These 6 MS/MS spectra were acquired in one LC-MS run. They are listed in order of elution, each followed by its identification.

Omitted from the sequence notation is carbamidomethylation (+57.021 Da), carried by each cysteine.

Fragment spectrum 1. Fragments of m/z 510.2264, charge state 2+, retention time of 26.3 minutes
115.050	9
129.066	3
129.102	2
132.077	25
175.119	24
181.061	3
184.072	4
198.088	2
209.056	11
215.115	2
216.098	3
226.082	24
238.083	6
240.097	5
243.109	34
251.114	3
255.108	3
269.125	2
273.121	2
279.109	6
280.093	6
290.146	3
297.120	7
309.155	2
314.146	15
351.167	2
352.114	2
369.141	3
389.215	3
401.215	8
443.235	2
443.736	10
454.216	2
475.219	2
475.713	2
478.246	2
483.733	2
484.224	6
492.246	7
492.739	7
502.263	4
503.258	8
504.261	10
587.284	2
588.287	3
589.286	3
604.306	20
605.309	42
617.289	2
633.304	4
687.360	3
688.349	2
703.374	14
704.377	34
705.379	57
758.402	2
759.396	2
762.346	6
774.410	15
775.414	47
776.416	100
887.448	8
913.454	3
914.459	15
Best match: EQEMTPER
Confidence: probable, 90%
Share of listed intensity explained: 8%
Cleavages seen: 5 of 7
Organism: Mycobacterium tuberculosis
Matched peaks: 175.119: y1 +R, 401.215: y3 +PE, 502.263: y4 +T, 633.304: y5 +M, 762.346: y6 +E, 240.097: b2-H2O, 369.141: b3-H2O
Likely interfering peptide: NQAVTNVDR (2+, m/z 508.76): 243.109: b2, 290.146: y2, 314.146: b3, 389.215: y3, 503.258: y4, 604.306: y5, 703.374: y6, 774.410: y7

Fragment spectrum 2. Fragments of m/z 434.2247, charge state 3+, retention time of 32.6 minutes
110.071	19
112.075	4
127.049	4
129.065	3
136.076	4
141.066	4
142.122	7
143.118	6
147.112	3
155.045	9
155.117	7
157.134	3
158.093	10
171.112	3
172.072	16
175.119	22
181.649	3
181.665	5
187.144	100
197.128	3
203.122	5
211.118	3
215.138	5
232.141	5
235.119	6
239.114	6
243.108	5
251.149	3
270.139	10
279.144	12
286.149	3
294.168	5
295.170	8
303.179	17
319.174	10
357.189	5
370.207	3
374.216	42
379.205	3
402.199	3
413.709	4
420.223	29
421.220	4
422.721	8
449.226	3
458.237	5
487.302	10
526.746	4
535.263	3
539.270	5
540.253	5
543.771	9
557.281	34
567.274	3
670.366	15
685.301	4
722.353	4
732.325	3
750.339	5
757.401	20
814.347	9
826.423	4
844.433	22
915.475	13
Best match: TIGNASSLHTSGR
Confidence: confident, 99%
Share of listed intensity explained: 68%
Cleavages seen: 10 of 12
Organism: Mycobacterium tuberculosis
Matched peaks: 175.119: y1 +R, 232.141: y2 +G, 319.174: y3 +S, 420.223: y4 +T, 557.281: y5 +H, 279.144: y5^2, 670.366: y6 +L, 757.401: y7 +S, 379.205: y7^2, 844.433: y8 +S, 422.721: y8^2, 915.475: y9 +A, 458.237: y9^2, 543.771: y11^2 +GN, 215.138: b2 +TI, 535.263: b11^2, 158.093: y1-NH3, 539.270: y5-H2O, 540.253: y5-NH3, 270.139: y5-H2O^2, 826.423: y8-H2O, 413.709: y8-H2O^2, 449.226: y9-H2O^2, 197.128: b2-H2O, 187.144: a2, 143.118: internal-IG-CO, 171.112: internal-IG, 172.072: internal-GN, 211.118: internal-HT-CO, 239.114: internal-HT, 243.108: internal-GNA, 251.149: internal-LH, 110.071: immonium H

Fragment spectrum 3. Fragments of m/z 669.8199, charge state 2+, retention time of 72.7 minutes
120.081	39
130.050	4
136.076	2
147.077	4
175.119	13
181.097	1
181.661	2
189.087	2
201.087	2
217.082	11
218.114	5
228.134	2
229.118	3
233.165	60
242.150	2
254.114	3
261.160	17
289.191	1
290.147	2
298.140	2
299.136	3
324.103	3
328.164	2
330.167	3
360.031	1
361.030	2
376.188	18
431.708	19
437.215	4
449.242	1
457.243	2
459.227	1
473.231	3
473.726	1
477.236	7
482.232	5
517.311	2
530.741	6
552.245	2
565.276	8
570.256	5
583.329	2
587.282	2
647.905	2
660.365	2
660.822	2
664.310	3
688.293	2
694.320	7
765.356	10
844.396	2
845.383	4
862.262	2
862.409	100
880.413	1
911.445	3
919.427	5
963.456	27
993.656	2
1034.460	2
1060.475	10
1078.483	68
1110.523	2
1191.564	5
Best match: FLDTPAEQFDR
Confidence: confident, 99%
Share of listed intensity explained: 86%
Cleavages seen: 10 of 10
Organism: Mycobacterium tuberculosis
Matched peaks: 175.119: y1 +R, 290.147: y2 +D, 437.215: y3 +F, 565.276: y4 +Q, 694.320: y5 +E, 765.356: y6 +A, 862.409: y7 +P, 431.708: y7^2, 963.456: y8 +T, 482.232: y8^2, 1078.483: y9 +D, 1191.564: y10 +L, 261.160: b2 +FL, 376.188: b3 +D, 477.236: b4 +T, 844.396: y7-H2O, 845.383: y7-NH3, 473.231: y8-H2O^2, 1060.475: y9-H2O, 530.741: y9-H2O^2, 587.282: y10-H2O^2, 459.227: b4-H2O, 233.165: a2, 449.242: a4, 660.822: precursor-H2O^2, 189.087: internal-DT-CO, 201.087: internal-AE, 217.082: internal-DT, 229.118: internal-LD, 298.140: internal-PAE, 330.167: internal-LDT, 688.293: internal-PAEQFD, 120.081: immonium F

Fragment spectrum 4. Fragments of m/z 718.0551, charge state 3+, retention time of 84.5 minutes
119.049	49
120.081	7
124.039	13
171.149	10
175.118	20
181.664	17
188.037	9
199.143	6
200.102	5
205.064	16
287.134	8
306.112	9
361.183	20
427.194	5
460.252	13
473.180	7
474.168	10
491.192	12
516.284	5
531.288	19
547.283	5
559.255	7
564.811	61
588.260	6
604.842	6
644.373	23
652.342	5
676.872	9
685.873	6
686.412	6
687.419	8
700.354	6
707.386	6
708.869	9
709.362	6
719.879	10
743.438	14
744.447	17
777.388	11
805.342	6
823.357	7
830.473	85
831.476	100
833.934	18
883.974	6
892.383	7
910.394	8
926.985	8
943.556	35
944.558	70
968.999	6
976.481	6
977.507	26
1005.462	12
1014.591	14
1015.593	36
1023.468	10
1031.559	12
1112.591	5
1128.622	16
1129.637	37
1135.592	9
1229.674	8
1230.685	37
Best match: VVTSVIDAGHSYGHSLLLAGR
Confidence: probable, 90%
Share of listed intensity explained: 11%
Cleavages seen: 6 of 20
Organism: Mycobacterium tuberculosis
Matched peaks: 175.118: y1 +R, 719.879: y14^2, 777.388: y15^2 +D, 833.934: y16^2 +I, 926.985: y18^2 +SV, 977.507: y19^2 +T, 199.143: b2 +VV, 968.999: y19-NH3^2, 171.149: a2
Likely interfering peptide: GM(ox)TNAISVLAVADR (2+, m/z 717.37): 205.064: b2, 306.112: b3, 361.183: y3, 460.252: y4, 491.192: b5, 531.288: y5, 644.373: y6, 743.438: y7, 830.473: y8, 943.556: y9, 1014.591: y10, 1229.674: y12

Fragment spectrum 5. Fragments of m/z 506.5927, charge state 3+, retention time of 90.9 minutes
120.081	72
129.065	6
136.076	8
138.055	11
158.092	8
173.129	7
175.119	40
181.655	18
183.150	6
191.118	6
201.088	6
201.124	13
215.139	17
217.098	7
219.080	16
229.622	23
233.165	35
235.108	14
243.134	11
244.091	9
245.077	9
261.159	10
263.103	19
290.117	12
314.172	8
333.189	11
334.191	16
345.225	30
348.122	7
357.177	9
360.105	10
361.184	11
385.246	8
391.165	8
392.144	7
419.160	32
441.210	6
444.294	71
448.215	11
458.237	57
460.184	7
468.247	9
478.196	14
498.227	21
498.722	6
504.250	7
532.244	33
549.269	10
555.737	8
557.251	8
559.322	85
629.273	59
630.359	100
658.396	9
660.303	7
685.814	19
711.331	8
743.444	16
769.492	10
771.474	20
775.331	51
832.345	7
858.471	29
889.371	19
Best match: AM(ox)AELQDLADVGLR
Confidence: confident, 99%
Share of listed intensity explained: 50%
Cleavages seen: 11 of 13
Organism: Mycobacterium tuberculosis
Matched peaks: 175.119: y1 +R, 345.225: y3 +GL, 444.294: y4 +V, 559.322: y5 +D, 630.359: y6 +A, 743.444: y7 +L, 858.471: y8 +D, 219.080: b2 +AM(ox), 290.117: b3 +A, 419.160: b4 +E, 532.244: b5 +L, 660.303: b6 +Q, 775.331: b7 +D, 158.092: y1-NH3, 468.247: b5-CH4SO, 711.331: b7-CH4SO, 391.165: a4, 504.250: a5, 201.088: internal-AE, 215.139: internal-EL-CO, 243.134: internal-EL, 244.091: internal-QD, 314.172: internal-AEL, 348.122: internal-M(ox)AE, 357.177: internal-LQD

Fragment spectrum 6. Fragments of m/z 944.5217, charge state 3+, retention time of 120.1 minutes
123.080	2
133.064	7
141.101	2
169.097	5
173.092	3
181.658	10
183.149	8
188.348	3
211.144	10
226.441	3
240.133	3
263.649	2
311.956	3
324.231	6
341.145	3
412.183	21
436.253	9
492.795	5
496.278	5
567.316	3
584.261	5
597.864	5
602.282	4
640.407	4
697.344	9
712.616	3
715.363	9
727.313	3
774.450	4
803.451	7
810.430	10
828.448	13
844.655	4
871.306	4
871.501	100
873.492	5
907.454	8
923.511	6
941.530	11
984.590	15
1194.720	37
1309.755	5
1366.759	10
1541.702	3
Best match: TAEATGALLLIGDPAAGDPLLPALQSSLR
Confidence: probable, 90%
Share of listed intensity explained: 77%
Cleavages seen: 12 of 28
Organism: Mycobacterium tuberculosis
Matched peaks: 774.450: y7, 871.501: y8 +P, 436.253: y8^2, 984.590: y9 +L, 492.795: y9^2, 1194.720: y11 +PL, 597.864: y11^2, 1309.755: y12 +D, 1366.759: y13 +G, 803.451: y16^2 +PAA, 173.092: b2 +TA, 602.282: b7, 715.363: b8 +L, 828.448: b9 +L, 941.530: b10 +L, 810.430: b9-H2O, 141.101: internal-PA-CO, 169.097: internal-PA, 183.149: internal-PL-CO, 211.144: internal-PL, 240.133: internal-PAA, 324.231: internal-PLL, 341.145: internal-GDPA, 412.183: internal-PAAGD

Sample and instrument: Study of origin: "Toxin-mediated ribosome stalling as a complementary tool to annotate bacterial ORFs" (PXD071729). The biological material was derived from Mycobacterium tuberculosis H37Rv. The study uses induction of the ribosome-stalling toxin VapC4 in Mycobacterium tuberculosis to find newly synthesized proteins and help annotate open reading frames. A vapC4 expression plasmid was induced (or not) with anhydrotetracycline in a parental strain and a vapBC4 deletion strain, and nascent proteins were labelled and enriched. The proteins underwent trypsin digestion. The data come from Orbitrap Eclipse.